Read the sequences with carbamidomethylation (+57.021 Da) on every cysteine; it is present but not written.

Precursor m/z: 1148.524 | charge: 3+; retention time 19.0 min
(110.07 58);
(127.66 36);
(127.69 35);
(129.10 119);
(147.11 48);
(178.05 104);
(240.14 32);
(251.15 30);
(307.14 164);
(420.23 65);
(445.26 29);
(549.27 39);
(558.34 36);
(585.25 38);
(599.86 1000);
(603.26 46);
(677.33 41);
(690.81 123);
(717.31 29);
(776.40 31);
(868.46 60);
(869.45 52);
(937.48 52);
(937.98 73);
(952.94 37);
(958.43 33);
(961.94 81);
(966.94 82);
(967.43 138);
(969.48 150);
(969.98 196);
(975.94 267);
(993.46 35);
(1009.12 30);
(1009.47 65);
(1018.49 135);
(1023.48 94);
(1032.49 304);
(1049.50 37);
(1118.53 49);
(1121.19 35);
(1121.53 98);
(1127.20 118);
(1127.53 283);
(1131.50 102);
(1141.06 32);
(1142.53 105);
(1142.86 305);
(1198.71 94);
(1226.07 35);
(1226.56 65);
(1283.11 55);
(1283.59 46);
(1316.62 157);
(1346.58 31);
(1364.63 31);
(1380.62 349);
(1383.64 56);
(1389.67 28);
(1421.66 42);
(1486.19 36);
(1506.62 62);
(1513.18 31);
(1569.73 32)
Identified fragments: {"1380.62": "y12", "1142.86": "precursor-NH3(3+)", "1032.49": "b17(2+)", "1127.53": "precursor-CH4SO(3+)+i", "975.94": "b16(2+)", "969.98": "y17(2+)+i", "307.14": "y2", "1316.62": "y12-CH4SO", "969.48": "y17(2+)", "967.43": "b16-NH3(2+)", "690.81": "y12(2+)", "129.10": "y1-H2O", "1127.20": "precursor-CH4SO(3+)", "1142.53": "precursor-H2O(3+)", "1023.48": "b17-H2O(2+)", "966.94": "b16-H2O(2+)", "937.98": "y17-CH4SO(2+)+i", "1226.56": "y10", "420.23": "y3", "1506.62": "b12", "110.07": "imm H", "937.48": "y17-CH4SO(2+)", "147.11": "y1", "603.26": "b5", "677.33": "y5", "549.27": "y4", "585.25": "b5-H2O", "1049.50": "y18(2+)", "558.34": "int. PPLHI", "1226.07": "y21(2+)", "993.46": "b8", "1346.58": "b11", "776.40": "y6", "251.15": "int. LH", "445.26": "int. PPLH", "717.31": "b6"}
ID: ESEKENYLSEHCPPLHIPGSM[Oxidation]SEVQELCK (0.98)
PTMs: oxidation on M21
Elemental formula: C145H227N39O52S3
Calculated mass: 3442.5479 Da
Intensity explained: 61%
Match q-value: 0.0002
Source protein: Troponin I, fast skeletal muscle (Tnni2, P13412)
Protein positions: 38-66
Protein's organism: Mus musculus
Observed mass: 3442.550 Da

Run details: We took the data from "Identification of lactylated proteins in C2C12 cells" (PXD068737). The sample material stems from Mus musculus. The study examines a lactate-responsive subtype of mitochondria-derived vesicles in mouse C2C12 muscle cells. Cells treated with lactate were lysed and lactylated proteins were enriched by immunoprecipitation with an anti-lactyl-lysine antibody and identified by LC-MS/MS. A single immunoprecipitation run is deposited. Sample conditions: strain: C2C12; material: cells; treatment: lactate; dose: 50 mM; extract: anti-lactyl-lysine immunoprecipitation. Digestion: trypsin. MS/MS on Orbitrap Exploris 480, fragmentation by HCD.